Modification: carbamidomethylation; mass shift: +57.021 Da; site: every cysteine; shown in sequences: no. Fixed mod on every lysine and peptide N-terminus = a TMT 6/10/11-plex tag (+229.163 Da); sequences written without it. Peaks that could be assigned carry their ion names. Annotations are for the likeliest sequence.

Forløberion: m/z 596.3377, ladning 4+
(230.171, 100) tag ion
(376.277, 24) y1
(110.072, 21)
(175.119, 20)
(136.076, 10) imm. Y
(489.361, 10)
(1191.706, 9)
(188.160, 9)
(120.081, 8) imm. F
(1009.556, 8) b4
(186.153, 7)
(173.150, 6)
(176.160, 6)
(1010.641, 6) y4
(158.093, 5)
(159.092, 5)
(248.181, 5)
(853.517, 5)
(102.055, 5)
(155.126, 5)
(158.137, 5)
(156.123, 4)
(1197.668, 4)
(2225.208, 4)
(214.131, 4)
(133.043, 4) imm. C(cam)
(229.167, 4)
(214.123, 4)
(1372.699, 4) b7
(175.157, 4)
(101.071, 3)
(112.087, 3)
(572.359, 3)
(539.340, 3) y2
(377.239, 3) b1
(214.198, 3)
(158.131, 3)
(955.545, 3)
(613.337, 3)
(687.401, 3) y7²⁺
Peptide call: FCKDTFDKNYK (0.99)
Molecular formula: C98[13C]16H176N20[15N]4O28S; Precursor mass error: -0.3 ppm; Share of listed intensity explained: 50%; Cleavages seen: 5 of 10; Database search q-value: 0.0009; From protein: Ras-related protein Rab-34 (RAB34, Q9BZG1); Species: Homo sapiens; Precursor neutral mass: 2381.322 Da; Order not fixed by the main ion series: C2-D4, T5-D7, K8-N9

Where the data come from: Source species: Homo sapiens. Conditions of this sample: strain: iPSC line with NKX2-1 GFP and SFTPC tdTomato reporters; material: iPSC-derived alveolar epithelial type 2 cells; genotype: doxycycline-inducible KRAS G12D in AAVS1; extract: whole proteome; tmt mix: doxycycline vs vehicle. Digestion was done with trypsin. The data come from Q Exactive HF-X. Fragments with a clear isotope pattern were recalculated as singly charged ions.